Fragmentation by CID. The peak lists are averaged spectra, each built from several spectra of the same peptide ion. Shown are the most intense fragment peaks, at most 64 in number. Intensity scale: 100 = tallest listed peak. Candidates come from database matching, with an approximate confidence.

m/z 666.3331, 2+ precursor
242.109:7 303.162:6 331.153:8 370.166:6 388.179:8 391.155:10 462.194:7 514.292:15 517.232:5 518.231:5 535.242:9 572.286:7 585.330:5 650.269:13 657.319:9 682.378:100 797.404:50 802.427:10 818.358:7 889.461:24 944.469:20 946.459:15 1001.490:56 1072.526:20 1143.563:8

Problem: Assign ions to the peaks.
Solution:
ion	m/z
y4+	514.29
y5+	585.33
y6+	682.38
y7+	797.40
y8+	944.47
y9+	1001.49
y10+	1072.53
y11+	1143.56
y11++	572.29
b4+	331.15
b5+	388.18
b6+	535.24
b7+	650.27
b9+	818.36
b3-H2O+	242.11
b5-H2O+	370.17
b6-H2O+	517.23
a4+	303.16
prec-H2O++	657.32
int. AGFD	391.16

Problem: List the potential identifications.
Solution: TSAAGFDPAPLER, confident, 99%